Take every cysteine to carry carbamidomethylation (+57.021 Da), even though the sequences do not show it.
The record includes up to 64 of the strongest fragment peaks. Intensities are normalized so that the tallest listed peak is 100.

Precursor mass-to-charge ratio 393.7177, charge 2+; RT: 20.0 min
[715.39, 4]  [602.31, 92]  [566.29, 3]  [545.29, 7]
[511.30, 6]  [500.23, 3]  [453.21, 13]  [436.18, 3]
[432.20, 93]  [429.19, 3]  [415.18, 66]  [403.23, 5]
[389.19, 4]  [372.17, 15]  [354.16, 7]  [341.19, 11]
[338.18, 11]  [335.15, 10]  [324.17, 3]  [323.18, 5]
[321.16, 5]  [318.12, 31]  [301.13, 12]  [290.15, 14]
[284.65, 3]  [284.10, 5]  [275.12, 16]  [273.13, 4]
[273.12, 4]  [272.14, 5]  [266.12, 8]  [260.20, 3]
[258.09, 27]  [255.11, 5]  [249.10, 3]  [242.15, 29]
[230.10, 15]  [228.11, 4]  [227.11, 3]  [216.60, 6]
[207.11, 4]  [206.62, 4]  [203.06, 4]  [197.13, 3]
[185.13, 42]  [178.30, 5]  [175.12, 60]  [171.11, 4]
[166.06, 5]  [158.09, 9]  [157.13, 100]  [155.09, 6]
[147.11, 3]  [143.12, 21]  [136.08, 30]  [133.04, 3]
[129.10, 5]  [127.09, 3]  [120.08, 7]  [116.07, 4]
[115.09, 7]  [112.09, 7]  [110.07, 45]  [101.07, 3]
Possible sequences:
#1 ALGIPCR: 50%
#2 ALGLPCR: 50%
Observed mass: 785.421 Da
Identified fragments (first sequence): imm. R-NH3 = 112.09; imm. C(cam) = 133.04; internal-LG-CO = 143.12; a2 = 157.13; y1-NH3 = 158.09; internal-LG = 171.11; y1 = 175.12; b2 = 185.13; internal-PC-CO = 230.10; b3 = 242.15; internal-PC = 258.09; y2-NH3 = 318.12; y2 = 335.15; y3-NH3 = 415.18; y3 = 432.20; y4 = 545.29; y5 = 602.31; y6 = 715.39

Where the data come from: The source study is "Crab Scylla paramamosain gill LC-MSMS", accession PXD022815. The sample derives from Scylla paramamosain. Digestion of the proteins employed trypsin. Mass spectrometer Orbitrap Fusion Lumos, fragmentation HCD.